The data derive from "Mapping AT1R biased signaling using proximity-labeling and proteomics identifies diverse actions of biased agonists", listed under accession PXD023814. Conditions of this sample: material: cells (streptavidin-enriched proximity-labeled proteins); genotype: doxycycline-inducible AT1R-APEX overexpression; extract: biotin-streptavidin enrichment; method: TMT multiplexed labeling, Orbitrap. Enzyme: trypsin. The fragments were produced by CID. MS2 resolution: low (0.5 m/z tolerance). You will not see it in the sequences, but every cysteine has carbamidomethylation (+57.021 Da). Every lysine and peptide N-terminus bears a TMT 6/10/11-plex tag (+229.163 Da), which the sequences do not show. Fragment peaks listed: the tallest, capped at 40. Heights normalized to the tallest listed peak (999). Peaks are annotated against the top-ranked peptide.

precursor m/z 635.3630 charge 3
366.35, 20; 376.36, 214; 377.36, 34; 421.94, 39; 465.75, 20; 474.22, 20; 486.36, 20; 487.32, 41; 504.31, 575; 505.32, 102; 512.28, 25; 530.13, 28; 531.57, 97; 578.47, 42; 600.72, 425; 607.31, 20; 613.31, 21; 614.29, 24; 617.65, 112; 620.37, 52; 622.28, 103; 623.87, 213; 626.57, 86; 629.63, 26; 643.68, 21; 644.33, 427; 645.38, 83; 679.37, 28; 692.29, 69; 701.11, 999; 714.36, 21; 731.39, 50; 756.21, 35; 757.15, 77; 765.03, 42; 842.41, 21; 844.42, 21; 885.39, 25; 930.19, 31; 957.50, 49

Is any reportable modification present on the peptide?
No reportable modification.

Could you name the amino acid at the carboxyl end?
K, lysine.

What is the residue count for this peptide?
A total of 13 residues.

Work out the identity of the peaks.
376.36 [y1 +K], 504.31 [y2 +Q], 617.65 [y3 +I], 731.39 [y4 +N], 474.22 [y6²⁺ +SE], 531.57 [b3 +SLT], 957.50 [b7], 701.11 [b11²⁺], 765.03 [b12²⁺ +Q], 486.36 [y2-H2O], 487.32 [y2-NH3], 842.41 [y5-H2O], 626.57 [b4-H2O], 622.28 [y9-NH3²⁺ or y9-H2O²⁺], 644.33 [b4 or b10²⁺], 377.36 [y1 isotope], 505.32 [y2 isotope]

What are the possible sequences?
SLTIPSESENIQK - almost certain

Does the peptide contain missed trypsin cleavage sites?
No, none.

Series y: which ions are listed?
y1, y2, y3, y4 and y6.

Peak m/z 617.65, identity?
m/z: 617.65 | Ion: y3 | Description: the last 3 residues (IQK), charge 1+